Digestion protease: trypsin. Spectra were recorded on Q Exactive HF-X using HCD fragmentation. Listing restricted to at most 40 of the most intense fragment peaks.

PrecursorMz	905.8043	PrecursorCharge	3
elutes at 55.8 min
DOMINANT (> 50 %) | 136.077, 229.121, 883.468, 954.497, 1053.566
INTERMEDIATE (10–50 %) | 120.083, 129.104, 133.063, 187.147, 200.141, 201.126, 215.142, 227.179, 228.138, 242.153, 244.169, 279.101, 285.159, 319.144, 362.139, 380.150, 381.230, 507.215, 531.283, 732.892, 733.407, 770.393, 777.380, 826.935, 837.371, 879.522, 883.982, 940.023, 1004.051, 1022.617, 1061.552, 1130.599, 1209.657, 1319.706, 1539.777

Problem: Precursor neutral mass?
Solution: Evaluating 3 × (m/z − 1.00728) gives 2714.391 Da.

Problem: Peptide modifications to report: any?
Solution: Yes, namely oxidation on M22.

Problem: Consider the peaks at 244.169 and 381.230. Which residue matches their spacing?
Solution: The residue mass of histidine (H) is 137.059, which matches the gap of 137.061.

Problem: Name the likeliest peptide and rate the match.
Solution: LDYDTTGALLLTNDGVVANQLM[+15.9949]HPK (near certain, 99%)

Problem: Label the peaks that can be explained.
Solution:
| m/z | ion |
|---|---|
| 129.10 | y1-H2O |
| 136.08 | Imm-Y |
| 187.15 | int. LT-CO |
| 201.13 | a2 |
| 215.14 | int. LT |
| 227.18 | int. LL |
| 229.12 | b2 |
| 242.15 | int. QL |
| 244.17 | y2 |
| 279.10 | int. DY |
| 285.16 | int. VAN |
| 362.14 | int. YDT-H2O |
| 380.15 | int. YDT |
| 381.23 | y3 |
| 507.22 | b4 |
| 770.39 | y14++ |
| 826.94 | y15++ |
| 837.37 | b8 |
| 940.02 | y17++ |
| 954.50 | y8 |
| 1004.05 | y19++ |
| 1053.57 | y9 |
| 1209.66 | y11 |
| 1539.78 | y14 |

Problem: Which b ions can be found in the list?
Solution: b2, b4 and b8.

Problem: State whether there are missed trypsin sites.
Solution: There are none.

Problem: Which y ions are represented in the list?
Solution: y2, y3, y8, y9, y11, y14, y15, y17 and y19.